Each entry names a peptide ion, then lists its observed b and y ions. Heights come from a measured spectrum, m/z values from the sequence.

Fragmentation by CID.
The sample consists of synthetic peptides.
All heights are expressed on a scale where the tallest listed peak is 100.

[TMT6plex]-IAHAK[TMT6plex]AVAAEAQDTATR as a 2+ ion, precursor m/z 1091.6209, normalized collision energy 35
343.2543 -> 11 "b1", 347.2037 -> 2 "y3", 414.2914 -> 19 "b2", 446.2120 -> 1 "y8^2+", 448.2514 -> 78 "y4",
517.2491 -> 1 "y10^2+", 551.3503 -> 21 "b3", 563.2784 -> 8 "y5", 610.8976 -> 7 "b8^2+", 622.3874 -> 17 "b4",
646.4162 -> 8 "b9^2+", 691.3369 -> 6 "y6", 710.9374 -> 14 "b10^2+", 746.4560 -> 6 "b11^2+", 762.3741 -> 63 "y7",
780.9308 -> 6 "y13^2+", 810.4853 -> 10 "b12^2+", 816.4493 -> 30 "y14^2+", 867.9988 -> 17 "b13^2+", 884.9788 -> 55 "y15^2+",
891.4166 -> 18 "y8", 918.5226 -> 4 "b14^2+", 920.4974 -> 99 "y16^2+", 954.0412 -> 11 "b15^2+", 962.4537 -> 41 "y9",
979.6453 -> 39 "b5", 1004.5650 -> 33 "b16^2+", 1033.4908 -> 77 "y10", 1050.6824 -> 68 "b6", 1132.5593 -> 36 "y11",
1149.7509 -> 57 "b7", 1203.5964 -> 44 "y12", 1220.7880 -> 40 "b8", 1291.8251 -> 23 "b9", 1420.8677 -> 57 "b10",
1491.9048 -> 9 "b11", 1560.8542 -> 37 "y13", 1619.9634 -> 10 "b12", 1631.8914 -> 34 "y14", 1734.9902 -> 100 "b13",
1768.9503 -> 19 "y15", 1836.0380 -> 1 "b14", 1839.9874 -> 29 "y16", 1907.0751 -> 2 "b15"

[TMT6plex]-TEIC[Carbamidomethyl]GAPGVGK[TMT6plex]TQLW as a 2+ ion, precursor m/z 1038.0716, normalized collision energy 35
331.2179 -> 4 "b1", 460.2605 -> 24 "b2", 573.3445 -> 17 "b3", 607.8584 -> 2 "y9^2+", 643.3770 -> 1 "y10^2+",
733.3752 -> 16 "b4", 751.9030 -> 4 "y12^2+", 764.9315 -> 23 "b11^2+", 790.3967 -> 34 "b5", 815.4554 -> 16 "b12^2+",
861.4338 -> 88 "b6", 872.9663 -> 1 "y14^2+", 879.4847 -> 84 "b13^2+", 904.5453 -> 6 "y5", 936.0267 -> 92 "b14^2+",
958.4865 -> 4 "b7", 961.5668 -> 32 "y6", 1015.5080 -> 13 "b8", 1060.6353 -> 4 "y7", 1114.5764 -> 17 "b9",
1117.6567 -> 5 "y8", 1171.5979 -> 3 "b10", 1214.7095 -> 100 "y9", 1285.7466 -> 6 "y10", 1342.7681 -> 15 "y11",
1502.7987 -> 14 "y12", 1528.8557 -> 2 "b11", 1615.8828 -> 7 "y13", 1744.9254 -> 3 "y14"

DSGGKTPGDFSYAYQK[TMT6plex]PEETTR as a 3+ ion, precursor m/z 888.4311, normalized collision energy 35
273.6295 -> 1 "b6^2+", 377.2143 -> 6 "y3", 408.1801 -> 2 "b9^2+", 481.7143 -> 2 "b10^2+", 506.2569 -> 12 "y4",
525.2303 -> 3 "b11^2+", 545.3087 -> 5 "y7^2+", 546.2518 -> 16 "b6", 609.3380 -> 5 "y8^2+", 635.2995 -> 2 "y5",
642.2806 -> 2 "b13^2+", 643.3046 -> 3 "b7", 690.8697 -> 17 "y9^2+", 700.3260 -> 7 "b8", 726.3882 -> 12 "y10^2+",
732.3522 -> 37 "y6", 787.8416 -> 1 "b15^2+", 807.9199 -> 10 "y11^2+", 815.3530 -> 72 "b9", 851.4359 -> 9 "y12^2+",
924.9701 -> 100 "y13^2+", 962.4214 -> 6 "b10", 966.4705 -> 57 "b16^2+", 982.4836 -> 2 "y14^2+", 1010.9943 -> 2 "y15^2+",
1014.9969 -> 1 "b17^2+", 1049.4534 -> 9 "b11", 1059.5208 -> 13 "y16^2+", 1079.5182 -> 20 "b18^2+", 1089.6101 -> 14 "y7",
1110.0446 -> 2 "y17^2+", 1144.0394 -> 17 "b19^2+", 1174.0920 -> 1 "y18^2+", 1194.5632 -> 4 "b20^2+", 1202.6028 -> 1 "y19^2+",
1212.5167 -> 5 "b12", 1217.6687 -> 16 "y8", 1231.1135 -> 1 "y20^2+", 1245.0872 -> 8 "b21^2+", 1283.5538 -> 7 "b13",
1380.7321 -> 7 "y9", 1446.6172 -> 3 "b14", 1451.7692 -> 4 "y10", 1574.6758 -> 3 "b15", 1701.8645 -> 1 "y12"